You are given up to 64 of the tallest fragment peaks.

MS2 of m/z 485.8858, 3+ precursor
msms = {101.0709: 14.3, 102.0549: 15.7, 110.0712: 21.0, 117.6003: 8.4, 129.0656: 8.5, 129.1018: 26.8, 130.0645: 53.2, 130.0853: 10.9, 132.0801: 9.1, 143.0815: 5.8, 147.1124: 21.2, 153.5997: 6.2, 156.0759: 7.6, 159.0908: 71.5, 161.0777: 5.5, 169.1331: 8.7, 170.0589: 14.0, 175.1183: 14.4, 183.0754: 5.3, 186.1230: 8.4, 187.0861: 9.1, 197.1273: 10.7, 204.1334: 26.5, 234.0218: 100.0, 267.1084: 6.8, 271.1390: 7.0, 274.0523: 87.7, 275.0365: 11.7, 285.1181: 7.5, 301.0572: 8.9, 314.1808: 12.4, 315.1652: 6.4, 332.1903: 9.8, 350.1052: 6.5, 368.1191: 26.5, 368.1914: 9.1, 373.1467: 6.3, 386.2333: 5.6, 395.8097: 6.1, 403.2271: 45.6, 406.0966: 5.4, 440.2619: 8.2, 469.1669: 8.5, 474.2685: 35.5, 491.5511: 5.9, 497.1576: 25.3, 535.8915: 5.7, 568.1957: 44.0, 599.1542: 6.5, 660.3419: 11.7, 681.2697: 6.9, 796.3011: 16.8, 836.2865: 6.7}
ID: DDHEALDWAAQGK
Certainty: 99%
Other candidates: nothing close
Modifications: none
Backbone bonds with an ion: 10 of 12
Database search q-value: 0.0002
Taxon: Nitrospira moscoviensis
Residues the ladder does not order: D1-H3
Fragment matches: 101.0709 [imm. Q]; 102.0549 [imm. E]; 110.0712 [imm. H]; 129.1018 [y1-18]; 130.0853 [y1-17]; 143.0815 [int(AA)]; 147.1124 [y1]; 159.0908 [imm. W]; 186.1230 [y2-18]; 204.1334 [y2]; 267.1084 [int(HE)]; 271.1390 [int(AAQ)]; 314.1808 [y3-18]; 315.1652 [y3-17]; 332.1903 [y3]; 350.1052 [b3-18]; 368.1191 [b3]; 373.1467 [int(DWA)]; 403.2271 [y4]; 469.1669 [a4]; 474.2685 [y5]; 497.1576 [b4]; 568.1957 [b5]; 660.3419 [y6]; 681.2697 [b6]; 796.3011 [b7]

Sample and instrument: Species: Nitrospira moscoviensis. Experimental condition: run type: fraction series; strain: M-1; genome: NZ_CP011801.1; material: cells; medium: NOB mineral salts medium with nitrite; setting: membrane bioreactor, steady state; extract: soluble protein fraction, high pH reversed-phase fractionated; fraction: high pH fraction 2. The protein sample was treated with trypsin for digestion. Run on Q Exactive.